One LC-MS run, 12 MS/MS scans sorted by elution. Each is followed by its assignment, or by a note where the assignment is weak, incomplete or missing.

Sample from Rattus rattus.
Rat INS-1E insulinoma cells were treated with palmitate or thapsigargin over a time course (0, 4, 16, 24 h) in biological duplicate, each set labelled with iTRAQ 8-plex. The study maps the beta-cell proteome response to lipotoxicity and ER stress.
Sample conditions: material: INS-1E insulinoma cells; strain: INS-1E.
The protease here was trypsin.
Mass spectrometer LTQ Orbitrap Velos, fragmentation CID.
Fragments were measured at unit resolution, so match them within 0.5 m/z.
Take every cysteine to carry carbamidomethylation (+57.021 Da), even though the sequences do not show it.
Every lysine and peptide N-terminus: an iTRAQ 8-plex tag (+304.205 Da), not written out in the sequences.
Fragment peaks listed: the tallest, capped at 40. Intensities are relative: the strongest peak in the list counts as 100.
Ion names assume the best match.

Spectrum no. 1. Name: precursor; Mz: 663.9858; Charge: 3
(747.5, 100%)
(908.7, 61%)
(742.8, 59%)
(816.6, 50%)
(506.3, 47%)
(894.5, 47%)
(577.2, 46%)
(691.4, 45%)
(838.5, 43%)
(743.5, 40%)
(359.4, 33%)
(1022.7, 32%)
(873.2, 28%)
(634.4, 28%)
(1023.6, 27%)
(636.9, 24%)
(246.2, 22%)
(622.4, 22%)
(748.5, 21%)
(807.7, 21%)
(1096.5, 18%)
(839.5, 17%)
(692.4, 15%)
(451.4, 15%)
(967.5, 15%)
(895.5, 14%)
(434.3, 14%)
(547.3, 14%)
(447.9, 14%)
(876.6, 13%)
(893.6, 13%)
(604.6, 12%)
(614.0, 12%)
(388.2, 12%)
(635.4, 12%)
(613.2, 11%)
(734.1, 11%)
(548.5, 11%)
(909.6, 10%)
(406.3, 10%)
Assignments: 246.2 [y2 +AR], 359.4 [y3 +L], 838.5 [y7], 967.5 [y8 +E], 1096.5 [y9 +E], 622.4 [y10++ +M[Oxidation]], 634.4 [b5], 747.5 [b6 +L], 894.5 [b7 +M[Oxidation]], 447.9 [b7++], 577.2 [b9++ +EE], 816.6 [b13++], 873.2 [b14++ +L], 908.7 [b15++ +A], 876.6 [b7-H2O], 635.4 [b5 M+1], 748.5 [b6 M+1], 839.5 [y7 M+1], 895.5 [b7 M+1]
Candidates, best first:
- GTGGGLM[Oxidation]EEM[Dioxidation]NAMLAR: toss-up
- GTGGGLM[Oxidation]EEMNAM[Dioxidation]LAR: long shot

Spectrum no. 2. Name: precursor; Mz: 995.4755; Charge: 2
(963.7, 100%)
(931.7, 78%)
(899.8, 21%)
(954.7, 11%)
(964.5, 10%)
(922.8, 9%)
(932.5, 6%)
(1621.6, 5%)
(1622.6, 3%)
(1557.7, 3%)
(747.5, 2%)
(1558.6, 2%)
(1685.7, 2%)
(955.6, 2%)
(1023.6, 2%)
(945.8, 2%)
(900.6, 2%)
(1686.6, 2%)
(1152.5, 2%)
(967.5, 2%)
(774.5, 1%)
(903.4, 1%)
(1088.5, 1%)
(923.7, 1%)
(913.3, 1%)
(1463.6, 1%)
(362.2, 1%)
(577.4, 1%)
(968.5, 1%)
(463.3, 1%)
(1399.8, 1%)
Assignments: 362.2 [b1 +G], 463.3 [b2 +T], 577.4 [b4 +GG], 747.5 [b6 +GL], 1023.6 [b8 +M[Oxidation]E], 1152.5 [b9 +E]
Candidates, best first:
- GTGGGLM[Oxidation]EEM[Dioxidation]NAMLAR: long shot
- GTGGGLM[Oxidation]EEMNAM[Dioxidation]LAR: long shot

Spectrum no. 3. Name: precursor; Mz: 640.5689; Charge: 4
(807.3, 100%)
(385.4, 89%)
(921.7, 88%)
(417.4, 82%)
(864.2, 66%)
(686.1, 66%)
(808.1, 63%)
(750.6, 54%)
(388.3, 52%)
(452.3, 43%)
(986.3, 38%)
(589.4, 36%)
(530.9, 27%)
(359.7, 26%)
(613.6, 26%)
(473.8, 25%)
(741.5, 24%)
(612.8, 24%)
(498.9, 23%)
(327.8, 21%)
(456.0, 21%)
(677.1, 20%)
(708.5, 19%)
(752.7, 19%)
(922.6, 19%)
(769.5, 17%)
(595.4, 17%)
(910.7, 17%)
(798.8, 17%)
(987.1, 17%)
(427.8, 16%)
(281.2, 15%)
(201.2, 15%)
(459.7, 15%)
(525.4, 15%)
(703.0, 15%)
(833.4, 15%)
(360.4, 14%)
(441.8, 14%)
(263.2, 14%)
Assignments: 708.5 [y3 +KTR], 910.7 [y5 +SD], 456.0 [y5++], 686.1 [y8++ +EW[Dioxidation]I], 750.6 [y9++ +E], 807.3 [y10++ +N], 864.2 [y11++ +I], 921.7 [y12++ +D], 986.3 [y13++ +E], 452.3 [b1 +M[Oxidation]], 589.4 [b2 +H], 359.7 [b3++ +E], 833.4 [b4 +D], 417.4 [b4++], 473.8 [b5++ +I], 530.9 [b6++ +N], 595.4 [b7++ +E], 677.1 [y8-H2O++], 741.5 [y9-H2O++]
Candidates, best first:
- M[Oxidation]HEDINEEW[Dioxidation]ISDKTR: likely
- MH[Oxidation]EDINEEW[Dioxidation]ISDKTR: long shot

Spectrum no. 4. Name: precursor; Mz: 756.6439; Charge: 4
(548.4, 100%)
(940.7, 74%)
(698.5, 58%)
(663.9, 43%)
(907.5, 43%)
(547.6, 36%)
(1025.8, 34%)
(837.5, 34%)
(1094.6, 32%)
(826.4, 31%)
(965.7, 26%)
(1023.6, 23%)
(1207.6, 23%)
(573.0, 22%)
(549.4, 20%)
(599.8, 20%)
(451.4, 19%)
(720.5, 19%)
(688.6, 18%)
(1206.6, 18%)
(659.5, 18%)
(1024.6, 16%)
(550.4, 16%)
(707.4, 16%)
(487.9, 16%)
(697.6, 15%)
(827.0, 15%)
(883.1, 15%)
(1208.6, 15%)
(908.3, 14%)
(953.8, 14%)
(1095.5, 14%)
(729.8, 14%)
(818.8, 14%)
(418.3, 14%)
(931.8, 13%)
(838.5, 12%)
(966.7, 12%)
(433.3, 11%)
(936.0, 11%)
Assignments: 451.4 [y1 +K], 548.4 [y2 +P], 837.5 [y4 +CE], 487.9 [y5++ +H], 573.0 [y7++ +LG], 965.7 [y14++], 720.5 [y16+++ +NN[Deamidated]], 697.6 [b7++], 818.8 [b9++ +LE], 883.1 [b10++ +E], 940.7 [b11++ +D], 1025.8 [b13++ +LG], 826.4 [b16+++ +HCE], 659.5 [y3-H2O], 549.4 [y2 M+1], 838.5 [y4 M+1]
Candidates, best first:
- QKNN[Deamidated]GQNLEEDLGHCEPK: very likely
PTMs: deamidation on N4
Error: -2.7 ppm
Bond coverage: 10 of 17
Order taken from the database: Q1-K2, N3-N4, G5-N7, L8-E9, L12-G13, C15-E16

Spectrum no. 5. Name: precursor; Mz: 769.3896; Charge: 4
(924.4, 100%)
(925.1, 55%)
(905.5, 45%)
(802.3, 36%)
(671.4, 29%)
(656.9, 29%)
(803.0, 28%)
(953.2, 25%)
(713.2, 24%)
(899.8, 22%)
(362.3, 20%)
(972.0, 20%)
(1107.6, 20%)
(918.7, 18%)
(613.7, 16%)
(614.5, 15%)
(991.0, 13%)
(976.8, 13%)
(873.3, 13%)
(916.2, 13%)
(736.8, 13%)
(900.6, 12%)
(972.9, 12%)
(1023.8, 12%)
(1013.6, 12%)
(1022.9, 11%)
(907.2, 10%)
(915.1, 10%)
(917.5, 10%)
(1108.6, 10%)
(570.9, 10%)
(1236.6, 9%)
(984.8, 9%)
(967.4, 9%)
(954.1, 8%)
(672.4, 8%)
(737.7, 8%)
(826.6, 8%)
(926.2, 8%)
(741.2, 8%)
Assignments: 917.5 [y10], 713.2 [y15++], 570.9 [y17+++ +RE], 984.8 [y19++ +EE], 656.9 [y19+++], 802.3 [y23+++], 362.3 [b1 +G], 671.4 [b4 +PPD], 905.5 [b6 +FS], 1107.6 [b8 +SD], 1236.6 [b9 +E], 924.4 [b14++], 1022.9 [b16++ +PV], 1013.6 [y11-NH3], 916.2 [b14-H2O++], 672.4 [b4 M+1], 1108.6 [b8 M+1]
Candidates, best first:
- GPPDFSSDEEREPTPVLGSGASVGR[Methyl]GR: long shot

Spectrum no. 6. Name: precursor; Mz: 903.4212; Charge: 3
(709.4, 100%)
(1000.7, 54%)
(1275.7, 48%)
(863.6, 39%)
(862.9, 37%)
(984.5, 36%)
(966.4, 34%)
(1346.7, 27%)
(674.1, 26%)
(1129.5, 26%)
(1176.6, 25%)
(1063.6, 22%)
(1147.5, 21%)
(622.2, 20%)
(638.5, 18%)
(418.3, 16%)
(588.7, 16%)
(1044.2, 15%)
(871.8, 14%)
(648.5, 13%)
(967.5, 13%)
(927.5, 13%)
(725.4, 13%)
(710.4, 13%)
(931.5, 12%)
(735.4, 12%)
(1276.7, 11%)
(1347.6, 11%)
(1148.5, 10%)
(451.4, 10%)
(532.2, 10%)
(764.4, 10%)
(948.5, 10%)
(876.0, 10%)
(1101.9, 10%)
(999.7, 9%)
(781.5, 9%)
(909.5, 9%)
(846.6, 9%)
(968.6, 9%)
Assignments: 451.4 [y3 +M[Oxidation]ER], 622.2 [y5 +GN], 709.4 [y6 +S], 927.5 [y7 +W[Dioxidation]], 984.5 [y8 +G], 1147.5 [y9 +Y], 638.5 [y10++ +Q], 418.3 [b1 +L], 648.5 [b3 +TE], 735.4 [b4 +S], 1063.6 [b7 +PCA], 1176.6 [b8 +L], 1346.7 [b10 +VA], 674.1 [b10++], 781.5 [b12++ +SQ], 862.9 [b13++ +Y], 1000.7 [b15++ +GW[Dioxidation]], 1044.2 [b16++ +S], 966.4 [y8-H2O], 1129.5 [y9-H2O or b18++], 1275.7 [b9 or y10], 710.4 [y6 M+1], 967.5 [y8-H2O M+1], 1148.5 [y9 M+1], 1347.6 [b10 M+1]
Candidates, best first:
- LTESPCALVASQYGW[Dioxidation]SGNM[Oxidation]ER: very likely
PTMs: dioxidation on W15 and oxidation on M19
Error: -3.9 ppm
Bond coverage: 13 of 20
Order taken from the database: T2-E3, P5-A7, V9-A10, G17-N18, M19-R21

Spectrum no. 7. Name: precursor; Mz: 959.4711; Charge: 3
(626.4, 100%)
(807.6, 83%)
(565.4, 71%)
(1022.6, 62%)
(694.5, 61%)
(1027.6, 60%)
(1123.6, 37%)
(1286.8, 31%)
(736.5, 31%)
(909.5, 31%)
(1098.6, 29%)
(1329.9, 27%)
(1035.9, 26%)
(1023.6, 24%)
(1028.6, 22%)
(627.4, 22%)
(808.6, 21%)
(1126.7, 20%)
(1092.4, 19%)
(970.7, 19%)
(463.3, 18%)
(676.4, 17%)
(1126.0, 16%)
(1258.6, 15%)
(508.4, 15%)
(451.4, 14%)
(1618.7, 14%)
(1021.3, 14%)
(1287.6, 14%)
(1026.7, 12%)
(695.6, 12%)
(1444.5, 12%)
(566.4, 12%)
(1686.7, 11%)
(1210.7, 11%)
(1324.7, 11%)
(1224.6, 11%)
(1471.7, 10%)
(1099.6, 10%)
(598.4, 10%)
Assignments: 451.4 [y1 +K], 508.4 [y2 +G], 565.4 [y3 +G], 694.5 [y4 +E], 807.6 [y5 +L], 970.7 [y6 +Y], 1027.6 [y7 +G], 1098.6 [y8 +A], 1258.6 [y9 +C], 1126.0 [y18++], 463.3 [b2 +SA], 626.4 [b3 +Y], 909.5 [b6 +PGQ[Deamidated]], 1022.6 [b7 +I], 1123.6 [b8 +T], 1210.7 [b9 +S], 1324.7 [b10 +N], 1471.7 [b11 +M[Oxidation]], 736.5 [b11++], 1035.9 [b16++], 1092.4 [b17++ +L], 676.4 [y4-H2O], 1026.7 [b16-H2O++], 598.4 [a3], 566.4 [y3 M+1], 627.4 [b3 M+1], 695.6 [y4 M+1], 808.6 [y5 M+1], 1023.6 [b7 M+1], 1028.6 [y7 M+1], 1099.6 [y8 M+1]
Candidates, best first:
- SAYPGQ[Deamidated]ITSNM[Oxidation]FCAGYLEGGK: very likely
PTMs: deamidation on Q6 and oxidation on M11
Error: -2.3 ppm
Bond coverage: 17 of 20
Order taken from the database: S1-A2, P4-Q6

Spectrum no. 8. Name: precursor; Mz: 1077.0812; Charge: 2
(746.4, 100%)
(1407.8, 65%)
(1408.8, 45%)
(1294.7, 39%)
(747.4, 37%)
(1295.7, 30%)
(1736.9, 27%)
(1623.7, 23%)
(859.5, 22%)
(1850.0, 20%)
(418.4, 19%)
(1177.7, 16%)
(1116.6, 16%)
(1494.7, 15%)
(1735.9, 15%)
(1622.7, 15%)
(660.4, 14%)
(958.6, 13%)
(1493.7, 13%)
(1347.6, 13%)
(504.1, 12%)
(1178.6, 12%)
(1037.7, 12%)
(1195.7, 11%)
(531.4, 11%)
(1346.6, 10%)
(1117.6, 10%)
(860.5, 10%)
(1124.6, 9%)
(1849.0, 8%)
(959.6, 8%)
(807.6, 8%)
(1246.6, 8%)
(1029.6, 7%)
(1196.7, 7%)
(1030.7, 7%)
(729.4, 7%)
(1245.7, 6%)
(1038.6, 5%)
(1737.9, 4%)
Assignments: 746.4 [y5], 859.5 [y6 +I], 958.6 [y7 +V], 1029.6 [y8 +A], 1116.6 [y9 +S], 1245.7 [y10 +E], 1346.6 [y11 +T], 1493.7 [y12 +F], 1622.7 [y13 +E], 1735.9 [y14 +I], 418.4 [b1 +L], 531.4 [b2 +I], 660.4 [b3 +E], 807.6 [b4 +F], 1037.7 [b6 +TE], 1124.6 [b7 +S], 1195.7 [b8 +A], 1294.7 [b9 +V], 1407.8 [b10 +I], 504.1 [y3-NH3], 729.4 [y5-NH3], 1177.7 [b8-H2O], 747.4 [y5 M+1], 860.5 [y6 M+1], 959.6 [y7 M+1], 1038.6 [b6 M+1], 1117.6 [y9 M+1], 1178.6 [b8-H2O M+1], 1196.7 [b8 M+1], 1295.7 [b9 M+1], 1408.8 [b10 M+1]
Candidates, best first:
- LIEFTESAVIPQW[Dioxidation]QR: very likely
PTMs: dioxidation on W13
Error: +0.3 ppm
Bond coverage: 10 of 14
Order taken from the database: P11-R15

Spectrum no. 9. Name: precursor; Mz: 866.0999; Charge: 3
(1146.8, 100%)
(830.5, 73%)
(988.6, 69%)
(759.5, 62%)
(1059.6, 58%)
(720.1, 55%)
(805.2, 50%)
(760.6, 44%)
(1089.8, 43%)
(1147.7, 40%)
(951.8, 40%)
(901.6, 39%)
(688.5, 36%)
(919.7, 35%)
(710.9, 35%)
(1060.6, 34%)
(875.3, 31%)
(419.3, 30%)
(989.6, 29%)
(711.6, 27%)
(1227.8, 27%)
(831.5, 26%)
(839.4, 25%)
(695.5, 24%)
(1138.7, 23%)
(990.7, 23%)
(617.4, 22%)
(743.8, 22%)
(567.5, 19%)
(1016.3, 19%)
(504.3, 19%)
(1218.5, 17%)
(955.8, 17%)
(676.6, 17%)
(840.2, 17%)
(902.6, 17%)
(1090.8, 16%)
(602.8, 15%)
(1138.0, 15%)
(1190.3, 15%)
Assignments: 504.3 [y4], 617.4 [y5 +L], 688.5 [y6 +A], 759.5 [y7 +A], 830.5 [y8 +A], 901.6 [y9 +A], 988.6 [y10 +S], 1059.6 [y11 +A], 951.8 [y19++], 1016.3 [y20++ +E], 1089.8 [y21++ +F], 419.3 [b1 +N], 695.5 [b3 +FE], 567.5 [b7++], 676.6 [b9++ +AF], 805.2 [b12++ +SVA], 919.7 [b15++ +SAA], 875.3 [b14-H2O++], 831.5 [y8 M+1], 902.6 [y9 M+1], 989.6 [y10 M+1], 1060.6 [y11 M+1]
Candidates, best first:
- NFESLSEAFSVASAAAALSQNR, carrying a sodium ion in place of a proton (+21.982 Da) at an undetermined site: very likely

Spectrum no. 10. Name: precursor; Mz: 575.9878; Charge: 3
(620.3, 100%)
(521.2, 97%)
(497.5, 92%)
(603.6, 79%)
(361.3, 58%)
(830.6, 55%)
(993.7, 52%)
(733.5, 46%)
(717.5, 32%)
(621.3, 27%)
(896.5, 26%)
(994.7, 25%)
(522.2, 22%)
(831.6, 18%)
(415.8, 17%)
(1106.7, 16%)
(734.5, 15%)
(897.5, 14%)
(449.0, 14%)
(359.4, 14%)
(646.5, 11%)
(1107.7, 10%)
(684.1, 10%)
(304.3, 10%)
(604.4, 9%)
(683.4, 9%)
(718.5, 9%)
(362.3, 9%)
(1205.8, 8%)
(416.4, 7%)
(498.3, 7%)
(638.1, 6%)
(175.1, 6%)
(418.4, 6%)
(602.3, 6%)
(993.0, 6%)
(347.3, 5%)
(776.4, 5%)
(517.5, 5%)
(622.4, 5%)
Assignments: 175.1 [y1 +R], 304.3 [y2 +E], 361.3 [y3 +G], 521.2 [y4 +C], 620.3 [y5 +V], 733.5 [y6 +L], 896.5 [y7 +Y], 449.0 [y7++], 418.4 [b1 +L], 517.5 [b2 +V], 646.5 [b3 +E], 717.5 [b4 +A], 830.6 [b5 +L], 415.8 [b5++], 993.7 [b6 +Y], 497.5 [b6++], 1106.7 [b7 +L], 1205.8 [b8 +V], 603.6 [b8++], 683.4 [b9++ +C], 776.4 [b11++ +GE], 602.3 [y5-H2O], 362.3 [y3 M+1], 522.2 [y4 M+1], 621.3 [y5 M+1], 718.5 [b4 M+1], 734.5 [y6 M+1], 831.6 [b5 M+1], 897.5 [y7 M+1], 994.7 [b6 M+1], 1107.7 [b7 M+1]
Candidates, best first:
- LVEALYLVCGER: near certain
PTMs: only the fixed ones
Error: -1.3 ppm
Bond coverage: 11 of 11
Cleavage: one end was not made by the enzyme
Order taken from the database: none

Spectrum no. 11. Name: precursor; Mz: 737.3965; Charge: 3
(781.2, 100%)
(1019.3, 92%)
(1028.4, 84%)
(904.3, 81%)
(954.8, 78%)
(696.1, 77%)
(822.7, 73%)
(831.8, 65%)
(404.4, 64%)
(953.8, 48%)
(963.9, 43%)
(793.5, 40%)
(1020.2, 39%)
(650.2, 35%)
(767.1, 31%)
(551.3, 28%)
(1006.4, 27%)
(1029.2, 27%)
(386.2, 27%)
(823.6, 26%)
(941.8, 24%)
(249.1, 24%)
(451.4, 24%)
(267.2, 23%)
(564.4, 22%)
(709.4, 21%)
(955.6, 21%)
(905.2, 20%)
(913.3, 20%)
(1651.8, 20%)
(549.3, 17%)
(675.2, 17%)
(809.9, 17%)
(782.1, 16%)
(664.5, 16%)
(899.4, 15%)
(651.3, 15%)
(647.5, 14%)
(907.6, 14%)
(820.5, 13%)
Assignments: 386.2 [y3 +TEH], 549.3 [y4 +Y], 650.2 [y5 +T], 820.5 [y7 +AV], 709.4 [y12++], 904.3 [y15++ +FLE], 404.4 [b1 +V], 551.3 [b2 +F], 664.5 [b3 +L], 793.5 [b4 +E], 907.6 [b5 +N], 1006.4 [b6 +V], 696.1 [b9++ +IRD], 781.2 [b11++ +AV], 831.8 [b12++ +T], 913.3 [b13++ +Y], 963.9 [b14++ +T], 1028.4 [b15++ +E], 267.2 [y2-H2O], 822.7 [b12-H2O++], 954.8 [b14-H2O++], 1019.3 [b15-H2O++], 651.3 [y5 M+1]
Candidates, best first:
- VFLENVIRDAVTYTEH: near certain
PTMs: only the fixed ones
Error: -0.4 ppm
Bond coverage: 12 of 15
Cleavage: one end was not made by the enzyme
Order taken from the database: I7-D9, A10-V11

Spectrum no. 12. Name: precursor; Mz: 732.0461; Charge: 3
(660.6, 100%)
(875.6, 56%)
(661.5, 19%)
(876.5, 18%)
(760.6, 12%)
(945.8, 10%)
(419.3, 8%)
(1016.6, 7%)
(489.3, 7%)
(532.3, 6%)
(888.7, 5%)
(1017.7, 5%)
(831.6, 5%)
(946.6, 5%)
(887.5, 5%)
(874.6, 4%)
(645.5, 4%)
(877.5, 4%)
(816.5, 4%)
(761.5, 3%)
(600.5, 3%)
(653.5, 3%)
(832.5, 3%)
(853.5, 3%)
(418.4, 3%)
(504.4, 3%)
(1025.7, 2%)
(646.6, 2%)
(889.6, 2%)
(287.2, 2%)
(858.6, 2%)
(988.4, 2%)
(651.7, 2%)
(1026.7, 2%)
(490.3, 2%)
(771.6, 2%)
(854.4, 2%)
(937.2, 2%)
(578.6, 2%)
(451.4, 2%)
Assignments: 653.5 [y4], 816.5 [y5 +Y], 887.5 [y6 +A], 1016.6 [y7 +E], 660.6 [y9++ +FR], 888.7 [y13++], 419.3 [b1 +N], 532.3 [b2 +I], 645.5 [b3 +L], 760.6 [b4 +D], 875.6 [b5 +D], 489.3 [y3-NH3], 858.6 [b5-NH3], 945.8 [b12-NH3++], 504.4 [a2], 490.3 [y3-NH3 M+1], 646.6 [b3 M+1], 761.5 [b4 M+1], 876.5 [b5 M+1], 1017.7 [y7 M+1]
Candidates, best first:
- NILDDFREAYFW[Dioxidation]LR: very likely
PTMs: dioxidation on W12
Error: +0.1 ppm
Bond coverage: 9 of 13
Order taken from the database: F6-R7, F11-R14